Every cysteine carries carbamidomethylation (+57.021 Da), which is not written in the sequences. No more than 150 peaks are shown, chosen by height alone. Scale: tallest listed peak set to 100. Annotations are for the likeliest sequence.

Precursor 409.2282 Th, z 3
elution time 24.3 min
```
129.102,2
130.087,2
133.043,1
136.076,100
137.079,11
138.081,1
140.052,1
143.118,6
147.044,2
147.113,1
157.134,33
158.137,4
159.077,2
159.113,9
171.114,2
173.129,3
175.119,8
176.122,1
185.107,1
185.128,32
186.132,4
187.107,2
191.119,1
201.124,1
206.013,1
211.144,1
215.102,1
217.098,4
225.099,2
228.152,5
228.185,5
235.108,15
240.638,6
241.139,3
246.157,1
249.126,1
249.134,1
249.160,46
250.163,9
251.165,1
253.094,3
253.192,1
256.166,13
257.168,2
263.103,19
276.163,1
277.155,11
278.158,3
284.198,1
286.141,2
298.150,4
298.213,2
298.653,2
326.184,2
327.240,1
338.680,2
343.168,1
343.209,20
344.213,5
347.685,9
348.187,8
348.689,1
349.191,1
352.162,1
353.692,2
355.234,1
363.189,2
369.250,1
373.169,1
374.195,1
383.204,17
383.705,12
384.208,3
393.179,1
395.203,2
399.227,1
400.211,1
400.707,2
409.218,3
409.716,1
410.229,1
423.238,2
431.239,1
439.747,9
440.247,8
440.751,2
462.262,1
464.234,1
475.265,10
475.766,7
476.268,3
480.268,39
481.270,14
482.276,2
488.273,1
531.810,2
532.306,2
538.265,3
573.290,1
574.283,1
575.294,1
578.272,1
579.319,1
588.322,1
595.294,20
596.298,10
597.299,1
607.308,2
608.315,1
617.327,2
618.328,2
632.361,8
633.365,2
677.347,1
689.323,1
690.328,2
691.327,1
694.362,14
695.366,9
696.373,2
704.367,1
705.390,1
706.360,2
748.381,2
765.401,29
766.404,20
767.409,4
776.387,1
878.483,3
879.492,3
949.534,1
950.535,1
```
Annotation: 136.08 [immonium Y], 249.16 [a(2)], 480.27 [y(4)], 157.13 [internal-LA-CO], 185.13 [internal-LA], 765.40 [y(7)], 766.40 [y(7) iso1], 343.21 [y(3)], 595.29 [y(5)], 383.20 [y(7)++], 694.36 [y(6)], 481.27 [y(4) iso1], 256.17 [internal-ALA], 383.71 [y(7)++ iso1], 277.16 [b(2)], 137.08 [immonium Y iso1], 475.27 [y(9)++], 596.30 [y(5) iso1], 250.16 [a(2) iso1], 695.37 [y(6) iso1], 347.69 [y(6)++], 439.75 [y(8)++], 175.12 [y(1)], 348.19 [y(6)++ iso1], 440.25 [y(8)++ iso1], 475.77 [y(9)++ iso1], 240.64 [y(4)++], 143.12 [internal-AV-CO], 344.21 [y(3) iso1], 767.41 [y(7) iso2], 298.15 [y(5)++], 158.14 [internal-LA-CO iso1], 186.13 [internal-LA iso1], 278.16 [b(2) iso1], 878.48 [y(8)], 384.21 [y(7)++ iso2], 253.09 [internal-DH], 241.14 [y(4)++ iso1], 879.49 [y(8) iso1], 476.27 [y(9)++ iso2], 298.65 [y(5)++ iso1], 326.18 [y(3)-NH3], 748.38 [y(7)-NH3], 482.28 [y(4) iso2], 257.17 [internal-ALA iso1], 440.75 [y(8)++ iso2], 171.11 [internal-AV], 286.14 [internal-AVD], 696.37 [y(6) iso2], 298.21 [internal-LAL], 225.10 [internal-DH-CO], 187.11 [internal-VD-CO], 532.31 [y(10)++ iso1], 338.68 [y(6)-H2O++], 531.81 [y(10)++], 355.23 [internal-ALAV], 597.30 [y(5) iso2], 352.16 [internal-VDH], 215.10 [internal-VD], 369.25 [internal-LALA], 284.20 [internal-LAV], 246.16 [y(2)], 348.69 [y(6)++ iso2], 578.27 [y(5)-NH3], 399.23 [internal-LAVD], 374.20 [y(7)-H2O++], 176.12 [y(1) iso1], 138.08 [immonium Y iso2], 251.17 [a(2) iso2]
Assignment: YLALAVDHPAR, 99%
Mods: none; Elemental formula: C56H88N16O15; Monoisotopic mass: 1224.6615 Da; Precursor error: +1.0 ppm; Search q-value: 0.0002; Stretches of unproven order: none

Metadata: Origin (species): Equus caballus. Ejaculates separated into seminal plasma and sperm pellet; proteins digested and analysed by Vanquish nanoLC with Orbitrap Exploris 240 in DDA mode; Sequest HT search against horse UniProt proteome, 1% FDR. The sample: material: seminal plasma. Enzyme used for proteolysis: trypsin. The method of fragmentation was HCD.